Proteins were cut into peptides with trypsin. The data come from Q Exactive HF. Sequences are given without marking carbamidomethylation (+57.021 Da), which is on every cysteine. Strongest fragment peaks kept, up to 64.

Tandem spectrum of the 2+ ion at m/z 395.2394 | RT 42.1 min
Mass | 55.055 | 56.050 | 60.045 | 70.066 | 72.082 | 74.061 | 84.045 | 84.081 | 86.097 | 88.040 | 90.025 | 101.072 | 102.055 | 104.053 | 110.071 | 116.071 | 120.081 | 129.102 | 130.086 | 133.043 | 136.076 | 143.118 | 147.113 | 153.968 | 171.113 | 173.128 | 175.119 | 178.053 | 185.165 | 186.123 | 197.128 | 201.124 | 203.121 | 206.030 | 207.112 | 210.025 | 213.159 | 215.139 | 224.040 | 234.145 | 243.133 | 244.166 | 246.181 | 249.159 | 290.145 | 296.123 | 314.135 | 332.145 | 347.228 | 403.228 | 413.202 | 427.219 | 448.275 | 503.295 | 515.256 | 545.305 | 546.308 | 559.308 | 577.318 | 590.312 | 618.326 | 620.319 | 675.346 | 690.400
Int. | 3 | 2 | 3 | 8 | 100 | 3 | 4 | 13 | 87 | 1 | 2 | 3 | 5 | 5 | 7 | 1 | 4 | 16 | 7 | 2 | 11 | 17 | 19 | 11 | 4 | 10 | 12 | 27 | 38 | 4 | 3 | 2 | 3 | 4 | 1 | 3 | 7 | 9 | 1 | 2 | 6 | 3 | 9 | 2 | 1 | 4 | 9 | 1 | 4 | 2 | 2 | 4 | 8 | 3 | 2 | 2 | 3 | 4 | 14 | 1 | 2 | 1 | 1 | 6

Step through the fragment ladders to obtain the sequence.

Since the precursor at m/z 395.2394 has charge 2+, its neutral mass is 788.464 Da.

y-ion series, C-terminus onward, starting at 19.018 (water plus a proton):
y1 147.113: +128.095 = K
y2 246.181: +99.068 = V
y3 347.228: +101.047 = T
y4 448.275: +101.047 = T
y5 577.318: +129.043 = E
y6 690.400: +113.082 = L/I
Remaining mass between the last y ion and MH+: 99.07 = V

The peptide that matches is VLETTVK, with a calculated mass of 788.464 Da. The ladders do not distinguish L from I.

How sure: 0.99
Labelled peaks: 147.113 (y1), 246.181 (y2), 347.228 (y3), 448.275 (y4), 577.318 (y5), 690.400 (y6), 213.159 (b2), 129.102 (y1-H2O), 130.086 (y1-NH3), 559.308 (y5-H2O), 185.165 (a2), 173.128 (int(TV-CO)), 201.124 (int(TV)), 215.139 (int(LE-CO)), 243.133 (int(LE)), 314.135 (int(ETT-H2O)), 332.145 (int(ETT)), 72.082 (immonium V), 74.061 (immonium T), 84.045 (immonium E-H2O), 84.081 (immonium K-NH3), 86.097 (immonium L/I), 102.055 (immonium E)